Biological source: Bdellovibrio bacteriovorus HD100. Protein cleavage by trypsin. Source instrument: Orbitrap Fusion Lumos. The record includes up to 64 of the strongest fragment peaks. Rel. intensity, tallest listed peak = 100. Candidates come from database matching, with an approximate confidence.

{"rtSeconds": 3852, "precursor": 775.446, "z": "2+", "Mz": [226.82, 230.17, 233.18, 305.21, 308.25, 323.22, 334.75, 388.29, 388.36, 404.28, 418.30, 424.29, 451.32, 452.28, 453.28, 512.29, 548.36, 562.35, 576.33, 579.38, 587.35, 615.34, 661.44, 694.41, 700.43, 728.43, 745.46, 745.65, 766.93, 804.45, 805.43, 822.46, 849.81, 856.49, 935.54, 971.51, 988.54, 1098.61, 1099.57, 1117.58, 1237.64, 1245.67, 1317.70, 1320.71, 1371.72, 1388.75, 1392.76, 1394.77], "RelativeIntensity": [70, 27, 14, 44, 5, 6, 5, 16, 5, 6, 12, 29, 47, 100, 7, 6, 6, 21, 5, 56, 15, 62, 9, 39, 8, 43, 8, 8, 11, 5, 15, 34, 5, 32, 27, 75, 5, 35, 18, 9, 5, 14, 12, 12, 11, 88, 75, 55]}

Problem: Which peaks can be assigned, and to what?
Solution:
- y1 +K[+304.2071], 451.32
- y2 +Q, 579.38
- y3 +D, 694.41
- y4 +Q, 822.46
- y5 +L, 935.54
- y6 +Y, 1098.61
- b1 +[+304.2071]-F, 452.28
- b2 +Y, 615.34
- b3 +L, 728.43
- b4 +Q, 856.49
- b5 +D, 971.51
- b6 +Q, 1099.57
- y2-NH3, 562.35
- y4-H2O, 804.45
- y4-NH3, 805.43
- a1, 424.29
- a2, 587.35
- a3, 700.43
- p-NH3^2, 766.93
- whole tag, 305.21

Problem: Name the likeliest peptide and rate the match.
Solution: [+304.2071]-FYLQDQK[+304.2071]
Confidence: very strong, 99%

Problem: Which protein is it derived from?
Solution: Putative helicase/SNF2 family domain protein (Bd1666, Q6MMG5), residues 318 to 324.

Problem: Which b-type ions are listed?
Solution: b1, b2, b3, b4, b5 and b6.